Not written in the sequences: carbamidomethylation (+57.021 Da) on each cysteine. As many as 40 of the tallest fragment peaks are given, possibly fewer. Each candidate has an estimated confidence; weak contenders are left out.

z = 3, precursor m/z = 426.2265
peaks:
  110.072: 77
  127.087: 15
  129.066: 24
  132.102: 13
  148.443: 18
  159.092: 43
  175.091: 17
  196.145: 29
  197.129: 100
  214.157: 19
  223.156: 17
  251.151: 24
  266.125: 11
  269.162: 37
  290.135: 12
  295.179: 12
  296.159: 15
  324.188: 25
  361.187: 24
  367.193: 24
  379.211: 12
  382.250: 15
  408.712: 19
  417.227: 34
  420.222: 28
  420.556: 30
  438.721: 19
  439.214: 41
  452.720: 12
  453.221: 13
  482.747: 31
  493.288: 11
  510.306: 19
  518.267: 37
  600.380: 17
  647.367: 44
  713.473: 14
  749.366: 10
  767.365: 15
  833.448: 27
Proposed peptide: QIAMWHQLHL (confident, 99%)
Modifications: none
Error: +2.4 ppm
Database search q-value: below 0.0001
Precursor neutral mass: 1275.658 Da
Residues the ladder does not order: Q1-I2
Peak identities:
* 110.07 = imm. H
* 647.37 = y(5)
* 159.09 = imm. W
* 439.21 = b(7)-H2O++
* 269.16 = y(2)
* 518.27 = y(8)++
* 417.23 = y(6)++
* 482.75 = y(7)++
* 420.56 = prec-NH3+++
* 420.22 = prec-H2O+++
* 833.45 = y(6)
* 324.19 = y(5)++
* 251.15 = y(2)-H2O
* 510.31 = y(4)
* 408.71 = y(6)-NH3++
* 214.16 = a(2)
* 296.16 = b(3)-NH3
* 382.25 = y(3)
* 767.37 = b(6)
* 132.10 = y(1)
* 379.21 = internal HQL
* 295.18 = b(3)-H2O
* 266.13 = internal HQ
* 749.37 = b(6)-H2O

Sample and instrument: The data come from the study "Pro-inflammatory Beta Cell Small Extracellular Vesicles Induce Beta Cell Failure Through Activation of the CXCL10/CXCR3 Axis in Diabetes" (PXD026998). The sample was taken from Mus musculus. Conditions of this sample: strain: MIN6; material: small extracellular vesicles from beta cells. The digesting enzyme was trypsin. Peptides were fragmented with HCD and the spectra were recorded on Orbitrap Fusion Lumos.